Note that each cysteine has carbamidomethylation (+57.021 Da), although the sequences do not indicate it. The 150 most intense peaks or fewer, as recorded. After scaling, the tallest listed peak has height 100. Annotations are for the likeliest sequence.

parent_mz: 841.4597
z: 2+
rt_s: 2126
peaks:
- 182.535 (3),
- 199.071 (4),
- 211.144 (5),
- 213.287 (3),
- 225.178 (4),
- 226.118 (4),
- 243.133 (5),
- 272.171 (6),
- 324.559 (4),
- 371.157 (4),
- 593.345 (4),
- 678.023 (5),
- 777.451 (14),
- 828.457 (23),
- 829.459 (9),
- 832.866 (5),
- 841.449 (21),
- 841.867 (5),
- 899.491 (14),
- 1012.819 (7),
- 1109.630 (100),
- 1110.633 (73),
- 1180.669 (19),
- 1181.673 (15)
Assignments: 211.144: int(PI); 243.133: b2; 272.171: y2; 828.457: y8; 829.459: y8 13C; 899.491: y9; 1109.630: y11; 1110.633: y11 13C; 1180.669: y12; 1181.673: y12 13C
Interpretation: LESTAAPIAPSSTLAPR
Assignment confidence: fairly confident
Mods: none
Precursor error: +0.1 ppm
Matched intensity: 75%
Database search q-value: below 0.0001
Species: Chaetomium thermophilum

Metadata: In terms of species, the sample is from Thermochaetoides thermophila. Recorded for this sample: material: purified mitochondrial complex I. Proteolytic enzyme: trypsin. Fragmentation was carried out by HCD, with Orbitrap Fusion Lumos as the instrument.